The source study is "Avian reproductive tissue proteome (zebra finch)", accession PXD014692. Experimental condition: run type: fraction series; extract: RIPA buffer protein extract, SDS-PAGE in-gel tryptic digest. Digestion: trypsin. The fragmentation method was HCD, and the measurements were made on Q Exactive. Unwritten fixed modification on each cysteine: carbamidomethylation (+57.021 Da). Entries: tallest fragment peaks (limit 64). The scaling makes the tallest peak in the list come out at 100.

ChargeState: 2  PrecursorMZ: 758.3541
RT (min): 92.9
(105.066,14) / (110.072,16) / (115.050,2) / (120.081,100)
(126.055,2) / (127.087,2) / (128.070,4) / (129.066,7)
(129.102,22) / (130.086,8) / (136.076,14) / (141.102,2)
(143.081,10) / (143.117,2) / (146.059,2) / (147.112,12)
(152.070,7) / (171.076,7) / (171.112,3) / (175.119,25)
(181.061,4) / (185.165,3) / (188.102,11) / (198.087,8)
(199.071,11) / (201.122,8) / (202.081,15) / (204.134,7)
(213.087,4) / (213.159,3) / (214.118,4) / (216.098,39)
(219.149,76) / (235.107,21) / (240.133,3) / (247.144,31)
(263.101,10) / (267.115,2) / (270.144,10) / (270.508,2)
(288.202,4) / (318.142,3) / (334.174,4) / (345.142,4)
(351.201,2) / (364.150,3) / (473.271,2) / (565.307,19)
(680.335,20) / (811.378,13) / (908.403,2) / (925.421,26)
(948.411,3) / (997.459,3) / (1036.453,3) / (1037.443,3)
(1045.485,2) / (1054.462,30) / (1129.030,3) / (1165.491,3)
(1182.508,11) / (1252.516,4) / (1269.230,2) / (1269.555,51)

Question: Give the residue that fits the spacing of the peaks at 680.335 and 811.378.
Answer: The gap equals 131.043 and corresponds to methionine (M), which has a residue mass of 131.040.

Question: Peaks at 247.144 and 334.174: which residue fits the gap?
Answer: Gap 87.030: serine (S), residue mass 87.032.

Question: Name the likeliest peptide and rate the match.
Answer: FVSQENMDNYLR [90%]

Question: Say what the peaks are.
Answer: 175.12 -> y1 +R, 288.20 -> y2 +L, 565.31 -> y4 +NY, 680.34 -> y5 +D, 811.38 -> y6 +M, 925.42 -> y7 +N, 1054.46 -> y8 +E, 1182.51 -> y9 +Q, 1269.56 -> y10 +S, 247.14 -> b2 +FV, 334.17 -> b3 +S, 908.40 -> y7-NH3, 1036.45 -> y8-H2O, 1037.44 -> y8-NH3, 1165.49 -> y9-NH3, 1252.52 -> y10-NH3, 219.15 -> a2, 188.10 -> internal-SQ-CO, 198.09 -> internal-SQ-H2O, 216.10 -> internal-SQ, 345.14 -> internal-SQE, 120.08 -> imm F, 136.08 -> imm Y

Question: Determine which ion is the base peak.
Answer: Identity of m/z 120.081: imm F - the immonium ion of phenylalanine.